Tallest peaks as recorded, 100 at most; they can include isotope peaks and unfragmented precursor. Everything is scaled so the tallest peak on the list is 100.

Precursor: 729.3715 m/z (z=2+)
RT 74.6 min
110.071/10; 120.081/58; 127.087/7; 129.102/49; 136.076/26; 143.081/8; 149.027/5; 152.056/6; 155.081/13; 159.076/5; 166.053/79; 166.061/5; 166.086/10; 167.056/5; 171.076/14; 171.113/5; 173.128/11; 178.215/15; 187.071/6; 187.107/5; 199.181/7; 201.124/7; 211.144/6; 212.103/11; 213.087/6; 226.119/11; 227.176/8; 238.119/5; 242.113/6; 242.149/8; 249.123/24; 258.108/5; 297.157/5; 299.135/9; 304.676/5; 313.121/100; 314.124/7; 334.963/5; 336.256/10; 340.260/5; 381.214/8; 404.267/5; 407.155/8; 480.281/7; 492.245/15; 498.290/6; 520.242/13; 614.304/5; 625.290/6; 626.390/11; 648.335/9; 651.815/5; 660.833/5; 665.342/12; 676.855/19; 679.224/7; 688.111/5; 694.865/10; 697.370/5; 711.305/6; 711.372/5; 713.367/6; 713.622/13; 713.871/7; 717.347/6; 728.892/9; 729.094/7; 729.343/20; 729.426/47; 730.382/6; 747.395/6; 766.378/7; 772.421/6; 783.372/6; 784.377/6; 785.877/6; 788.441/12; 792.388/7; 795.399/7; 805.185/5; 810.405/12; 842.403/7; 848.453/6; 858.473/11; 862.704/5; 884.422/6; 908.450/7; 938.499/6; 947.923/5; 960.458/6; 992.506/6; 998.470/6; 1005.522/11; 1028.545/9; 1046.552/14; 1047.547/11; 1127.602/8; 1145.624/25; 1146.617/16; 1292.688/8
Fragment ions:
m/z 166.053: y1
m/z 313.121: y2
m/z 810.405: y7
m/z 938.499: y8
m/z 187.071: b2
m/z 407.155: b4
m/z 520.242: b5
m/z 648.335: b6
m/z 858.473: b8
m/z 1046.552: b10
m/z 1145.624: b11
m/z 1292.688: b12
m/z 249.123: y2-CH4SO
m/z 1028.545: b10-H2O
m/z 1127.602: b11-H2O
m/z 159.076: a2
m/z 492.245: a5
m/z 697.370: precursor-CH4SO^2+
m/z 498.290: internal PLSTV
m/z 120.081: immonium F
m/z 136.076: immonium Y
m/z 167.056: y1 isotope
m/z 314.124: y2 isotope
m/z 1047.547: b10 isotope
Interpretation: GEYGLKPLSTVFM(ox)
Confidence: 99%
Molecular formula: C67H104N14O20S
Explained intensity: 41%
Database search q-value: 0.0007
Species: Homo sapiens
Observed mass: 1456.728 Da

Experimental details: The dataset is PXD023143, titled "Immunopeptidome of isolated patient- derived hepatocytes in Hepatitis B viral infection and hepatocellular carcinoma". The sample originates from Homo sapiens. Sample details: extract: HLA-I bound peptides (immunoprecipitation). Was there a digestion step? No, the peptides were measured without protease treatment. Instrument: Orbitrap Fusion Lumos, HCD.